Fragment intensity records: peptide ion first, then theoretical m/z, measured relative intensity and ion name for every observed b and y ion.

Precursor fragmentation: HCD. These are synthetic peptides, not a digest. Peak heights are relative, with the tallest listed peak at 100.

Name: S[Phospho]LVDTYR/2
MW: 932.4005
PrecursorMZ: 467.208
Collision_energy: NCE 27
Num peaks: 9
175.119 4 y1
281.090 4 b2
327.166 9 y5 2+
338.182 5 y2
380.158 6 b3
439.230 25 y3
554.257 100 y4
653.325 84 y5
766.409 12 y6

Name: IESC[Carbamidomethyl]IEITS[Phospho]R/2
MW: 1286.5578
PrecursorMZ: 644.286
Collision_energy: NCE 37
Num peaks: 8
175.119 74 y1
243.134 100 b2
330.166 12 b3
490.197 27 b4
556.249 6 y4
685.292 5 y5
798.376 8 y6
1045.438 7 y8

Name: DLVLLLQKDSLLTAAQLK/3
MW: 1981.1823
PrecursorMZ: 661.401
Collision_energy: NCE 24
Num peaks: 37
147.113 3 y1
229.118 30 b2
260.197 4 y2
316.192 6 y6 2+
328.187 32 b3
372.734 13 y7 2+
388.255 5 y3
429.276 1 y8 2+
441.271 19 b4
459.293 23 y4
462.300 2 b8 2+
519.813 7 b9 2+
530.330 37 y5
554.355 20 b5
563.329 20 b10 2+
594.353 5 y11 2+
619.871 10 b11 2+
631.377 100 y6
658.383 11 y12 2+
667.439 10 b6
676.413 8 b12 2+
714.925 27 y13 2+
726.937 9 b13 2+
744.461 52 y7
762.456 8 b14 2+
771.467 30 y14 2+
795.497 3 b7
797.974 1 b15 2+
828.009 45 y15 2+
857.545 5 y8
877.543 24 y16 2+
944.578 3 y9
1038.619 4 b9
1059.604 3 y10
1125.651 22 b10
1238.735 24 b11
1351.820 1 b12

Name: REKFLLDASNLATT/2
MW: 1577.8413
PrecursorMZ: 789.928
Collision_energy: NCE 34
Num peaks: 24
120.066 22 y1
221.113 64 y2
286.151 15 b2
292.150 4 y3
405.234 2 y4
414.246 19 b3
451.758 29 b7 2+
487.277 25 b8 2+
530.793 21 b9 2+
561.314 24 b4
587.814 100 b10 2+
606.309 2 y6
644.356 48 b11 2+
674.398 35 b5
679.875 10 b12 2+
730.399 5 b13 2+
787.482 41 b6
902.509 83 b7
973.547 29 b8
1018.542 1 y10
1060.579 16 b9
1174.621 60 b10
1287.706 16 b11
1358.743 27 b12

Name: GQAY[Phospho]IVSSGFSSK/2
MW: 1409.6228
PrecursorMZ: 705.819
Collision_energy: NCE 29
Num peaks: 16
147.113 5 y1
186.087 55 b2
234.145 7 y2
257.124 27 b3
321.177 17 y3
468.245 7 y4
500.154 25 b4
525.267 20 y5
612.299 27 y6
613.279 23 y11 2+
699.331 100 y7
712.307 8 b6
798.399 76 y8
911.483 56 y9
1154.513 49 y10
1225.550 70 y11

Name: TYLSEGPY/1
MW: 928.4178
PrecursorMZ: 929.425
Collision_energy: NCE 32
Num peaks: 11
182.081 2 y1
265.118 73 b2
279.134 100 y2
336.155 56 y3
378.202 16 b3
465.198 2 y4
465.234 4 b4
552.230 7 y5
594.277 3 b5
651.298 2 b6
665.314 3 y6

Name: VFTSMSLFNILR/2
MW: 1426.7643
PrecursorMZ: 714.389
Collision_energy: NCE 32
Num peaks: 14
175.119 27 y1
247.144 47 b2
288.203 13 y2
348.192 13 b3
401.287 3 y3
515.330 18 y4
662.398 56 y5
775.482 30 y6
862.515 100 y7
993.555 39 y8
1080.587 46 y9
1140.576 3 b10
1181.635 91 y10
1328.703 5 y11

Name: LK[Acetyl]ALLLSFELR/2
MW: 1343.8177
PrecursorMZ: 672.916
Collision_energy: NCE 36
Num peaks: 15
175.119 10 y1
284.197 40 b2
288.203 13 y2
355.234 45 b3
417.246 3 y3
468.318 8 b4
529.318 1 b9 2+
564.314 5 y4
581.402 1 b5
651.346 24 y5
764.430 35 y6
877.514 40 y7
990.598 36 y8
1061.635 100 y9
1231.741 5 y10

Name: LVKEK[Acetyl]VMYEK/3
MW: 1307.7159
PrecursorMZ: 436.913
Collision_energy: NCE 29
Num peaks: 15
147.113 30 y1
213.160 10 b2
276.155 16 y2
320.705 5 b5 2+
439.219 28 y3
470.297 3 b4
484.742 1 y7 2+
548.789 100 y8 2+
570.259 37 y4
598.323 68 y9 2+
640.403 12 b5
669.328 16 y5
739.471 6 b6
839.433 12 y6
968.476 42 y7

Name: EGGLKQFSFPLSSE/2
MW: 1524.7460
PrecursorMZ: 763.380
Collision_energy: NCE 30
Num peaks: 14
148.060 39 y1
187.071 5 b2
235.092 47 y2
244.093 9 b3
322.124 25 y3
357.177 5 b4
532.261 100 y5
546.280 7 b10 2+
613.330 8 b6
679.330 11 y6
760.399 14 b7
847.431 11 b8
994.499 53 b9
1204.636 11 b11